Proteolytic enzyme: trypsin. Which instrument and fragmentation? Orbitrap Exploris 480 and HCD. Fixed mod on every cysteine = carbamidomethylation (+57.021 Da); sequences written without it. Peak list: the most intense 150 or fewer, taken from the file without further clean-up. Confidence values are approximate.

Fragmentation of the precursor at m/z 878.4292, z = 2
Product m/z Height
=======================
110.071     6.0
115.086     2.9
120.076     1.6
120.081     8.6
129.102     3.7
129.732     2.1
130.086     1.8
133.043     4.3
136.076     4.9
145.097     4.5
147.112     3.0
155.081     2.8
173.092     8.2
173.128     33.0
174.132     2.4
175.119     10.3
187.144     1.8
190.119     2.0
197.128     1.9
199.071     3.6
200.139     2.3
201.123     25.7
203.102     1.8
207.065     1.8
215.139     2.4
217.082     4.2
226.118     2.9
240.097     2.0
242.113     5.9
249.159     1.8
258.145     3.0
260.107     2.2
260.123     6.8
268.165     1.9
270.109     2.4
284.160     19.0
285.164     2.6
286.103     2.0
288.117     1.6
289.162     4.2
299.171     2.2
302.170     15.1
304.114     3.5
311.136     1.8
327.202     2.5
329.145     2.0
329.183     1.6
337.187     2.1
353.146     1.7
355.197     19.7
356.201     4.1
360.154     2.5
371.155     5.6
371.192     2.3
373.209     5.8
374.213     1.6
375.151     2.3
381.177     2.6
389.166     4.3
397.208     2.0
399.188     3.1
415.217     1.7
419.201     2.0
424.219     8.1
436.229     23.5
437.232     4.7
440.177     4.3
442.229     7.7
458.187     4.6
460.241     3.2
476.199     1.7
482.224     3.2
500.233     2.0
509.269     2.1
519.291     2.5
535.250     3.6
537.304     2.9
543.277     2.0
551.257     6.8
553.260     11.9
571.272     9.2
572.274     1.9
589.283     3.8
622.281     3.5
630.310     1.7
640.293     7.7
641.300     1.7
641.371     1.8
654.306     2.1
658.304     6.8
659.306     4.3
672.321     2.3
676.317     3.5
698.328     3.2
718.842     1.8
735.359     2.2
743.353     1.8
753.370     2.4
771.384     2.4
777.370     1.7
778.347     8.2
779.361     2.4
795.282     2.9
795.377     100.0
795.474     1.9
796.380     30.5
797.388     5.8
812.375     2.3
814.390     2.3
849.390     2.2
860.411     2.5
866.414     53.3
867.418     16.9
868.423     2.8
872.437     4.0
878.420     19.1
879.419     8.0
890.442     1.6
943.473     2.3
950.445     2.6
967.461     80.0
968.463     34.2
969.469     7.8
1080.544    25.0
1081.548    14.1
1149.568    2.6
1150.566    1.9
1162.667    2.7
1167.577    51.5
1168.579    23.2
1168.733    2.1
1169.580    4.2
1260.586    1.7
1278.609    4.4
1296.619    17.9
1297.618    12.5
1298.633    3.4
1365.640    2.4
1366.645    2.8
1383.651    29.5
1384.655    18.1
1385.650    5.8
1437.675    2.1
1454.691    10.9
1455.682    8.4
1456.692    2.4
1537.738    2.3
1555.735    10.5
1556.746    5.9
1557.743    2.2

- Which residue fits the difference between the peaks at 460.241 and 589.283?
  The separation is 129.042, consistent with glutamate (E) at residue mass 129.043.

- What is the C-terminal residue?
  Arginine, symbol R.

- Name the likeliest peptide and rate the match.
  SITASESLTAPFDFNR, 0.99

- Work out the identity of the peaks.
  Imm-F (120.081) | int TA-CO (145.097) | int TA-H2O (155.081) | int TA (173.092) | a2+ (173.128) | a2+ 13C (174.132) | y1+ (175.119) | int IT-CO (187.144) | int IT-H2O (197.128) | int SE-H2O (199.071) | b2+ (201.123) | int IT (215.139) | int SE (217.082) | int TAS-H2O (242.113) | int TAS (260.123) | int ASE-H2O (270.109) | b3-H2O+ (284.160) | b3-H2O+ 13C (285.164) | int SES-H2O (286.103) | int ASE (288.117) | y2+ (289.162) | b3+ (302.170) | int SES (304.114) | b4-H2O+ (355.197) | b4-H2O+ 13C (356.201) | int PFD (360.154) | b4+ (373.209) | b4+ 13C (374.213) | int ASES (375.151) | int TASE (389.166) | y3-NH3+ (419.201) | y3+ (436.229) | y3+ 13C (437.232) | b5-H2O+ (442.229) | b5+ (460.241) | y4+ (551.257) | b6-H2O+ (571.272) | b6-H2O+ 13C (572.274) | b6+ (589.283) | b7-H2O+ (658.304) | b7-H2O+ 13C (659.306) | b7+ (676.317) | y5+ (698.328) | y13-H2O++ (718.842) | b8-H2O+ (771.384) | y6-H2O+ (777.370) | y6-NH3+ (778.347) | y6+ (795.377) | y6+ 13C (796.380) | y6+ 13C2 (797.388) | y7-NH3+ (849.390) | y7+ (866.414) | y7+ 13C (867.418) | y7+ 13C2 (868.423) | b9-H2O+ (872.437) | b9+ (890.442) | b10-H2O+ (943.473) | y8+ (967.461) | y8+ 13C (968.463) | y8+ 13C2 (969.469) | y9+ (1080.544) | y9+ 13C (1081.548) | y10-H2O+ (1149.568) | y10-H2O+ 13C (1150.566) | y10+ (1167.577) | y10+ 13C (1168.579) | y10+ 13C2 (1169.580) | y11-H2O+ (1278.609) | y11+ (1296.619) | y11+ 13C (1297.618) | y12-H2O+ (1365.640) | y12-H2O+ 13C (1366.645) | y12+ (1383.651) | y12+ 13C (1384.655) | y12+ 13C2 (1385.650) | y13+ (1454.691) | y13+ 13C (1455.682) | y13+ 13C2 (1456.692) | y14-H2O+ (1537.738) | y14+ (1555.735) | y14+ 13C (1556.746) | y14+ 13C2 (1557.743)

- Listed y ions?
  y1, y2, y3, y4, y5, y6, y7, y8, y9, y10, y11, y12, y13 and y14.

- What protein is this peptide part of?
  EF-hand domain-containing protein (HID58_021408, A0ABQ8CWA5, Brassica napus), residues 52 to 67 (shared; other genes: 2).

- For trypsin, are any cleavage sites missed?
  Missed sites: 0.